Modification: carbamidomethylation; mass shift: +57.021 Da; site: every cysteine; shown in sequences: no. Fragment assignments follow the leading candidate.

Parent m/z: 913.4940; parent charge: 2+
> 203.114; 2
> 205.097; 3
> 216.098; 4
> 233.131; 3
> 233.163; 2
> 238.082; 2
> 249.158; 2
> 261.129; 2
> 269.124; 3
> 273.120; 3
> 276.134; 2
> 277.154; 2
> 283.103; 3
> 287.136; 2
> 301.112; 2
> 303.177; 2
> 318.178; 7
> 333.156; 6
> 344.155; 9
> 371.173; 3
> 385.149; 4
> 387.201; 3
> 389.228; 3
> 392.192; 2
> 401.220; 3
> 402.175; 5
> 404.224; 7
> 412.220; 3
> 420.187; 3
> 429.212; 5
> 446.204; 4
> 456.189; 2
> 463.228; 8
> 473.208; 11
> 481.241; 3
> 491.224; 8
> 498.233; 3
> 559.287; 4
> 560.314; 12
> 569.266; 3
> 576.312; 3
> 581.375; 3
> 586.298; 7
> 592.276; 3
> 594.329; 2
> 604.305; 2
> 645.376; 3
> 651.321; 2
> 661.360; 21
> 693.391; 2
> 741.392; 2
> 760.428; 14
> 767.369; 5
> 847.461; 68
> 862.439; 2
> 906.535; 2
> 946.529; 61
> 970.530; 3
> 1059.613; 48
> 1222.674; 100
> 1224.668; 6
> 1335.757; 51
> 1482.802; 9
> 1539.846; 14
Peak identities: y3 = 303.177; y4 = 404.224; y6 = 560.314; y7 = 661.360; y8 = 760.428; y9 = 847.461; y10 = 946.529; y11 = 1059.613; y12 = 1222.674; y13 = 1335.757; y15 = 1539.846; b3 = 287.136; b4 = 344.155; b5 = 491.224; b6 = 604.305; b7 = 767.369; y4-NH3 = 387.201; b3-H2O = 269.124; b5-H2O = 473.208; b6-H2O = 586.298; b8-H2O = 862.439; a5 = 463.228; a6 = 576.312; internal GF = 205.097; internal SQ = 216.098; internal IY-CO = 249.158; internal SQG = 273.120; internal IY = 277.154; internal GFI = 318.178; internal QGF = 333.156; internal SQGF = 420.187; internal GFIY = 481.241
Assignment: ASQGFIYLVSVTGVTGAR
Reliability: 0.99
Runners-up: none
Modifications: none; Monoisotopic mass: 1824.9734 Da; Precursor mass error: +0.0 ppm; Share of listed intensity explained: 84%; From protein: Tryptophan synthase alpha chain (trpA, Q8KX32); Residues: 168-185; Precursor neutral mass: 1824.973 Da; Residues whose order the peaks leave open: A1-Q3, G13-V14, G16-R18

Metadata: Organisms in this study: Synechococcus sp. and Picosynechococcus sp. PCC 7002. Experimental condition: strain: PCC 7002; material: cells; medium: A+ medium, 37 °C, continuous light; treatment: biotin-phenol 2.5 mM 30 min then H2O2 10 mM 1 min (APEX2 labelling); extract: streptavidin enrichment of biotinylated proteins, on-bead trypsin digest. Protein digestion was performed with trypsin. Source instrument: Q Exactive HF-X. Peaks come from MaxQuant's processed lists, in which most multiply charged fragments are given as 1+.